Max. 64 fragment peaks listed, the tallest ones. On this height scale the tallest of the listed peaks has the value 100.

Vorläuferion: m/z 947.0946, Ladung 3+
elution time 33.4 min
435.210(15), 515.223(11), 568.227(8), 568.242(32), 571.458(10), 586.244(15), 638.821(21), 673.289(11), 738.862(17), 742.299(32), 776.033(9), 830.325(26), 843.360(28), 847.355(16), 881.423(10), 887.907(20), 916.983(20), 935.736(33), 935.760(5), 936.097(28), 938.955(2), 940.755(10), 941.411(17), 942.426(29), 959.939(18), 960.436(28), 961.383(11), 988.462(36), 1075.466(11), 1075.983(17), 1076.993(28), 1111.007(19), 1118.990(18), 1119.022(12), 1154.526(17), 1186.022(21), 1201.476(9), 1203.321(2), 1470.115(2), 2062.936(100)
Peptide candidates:
- QTSGASASSSGGSGPGSEADDIKQLEEMR (90%)
Modifications: none | Explained intensity: 48% | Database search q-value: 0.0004 | Protein match: Uncharacterized protein (CHLRE_12g521050v5, A0A2K3D424) | Position in protein: 51-79 | Organism: Chlamydomonas reinhardtii | Neutral mass: 2838.262 Da
Peak labels:
ion	m/z
y3	435.210
b7-NH3	586.244
y10++	638.821
b8-NH3	673.289
y12++	738.862
b10-NH3	847.355
y16++	887.907
p-NH3+++	941.411
y18++	959.939
y18++ isotope	960.436
b12-NH3	961.383
y19++	988.462
y21++	1075.466
y22++	1118.990
y23++	1154.526
y20	2062.936

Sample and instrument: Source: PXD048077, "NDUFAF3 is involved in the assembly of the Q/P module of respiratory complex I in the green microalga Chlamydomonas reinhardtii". The sample was obtained from Chlamydomonas reinhardtii. Peptides were produced with trypsin as the protease. The data come from Q Exactive.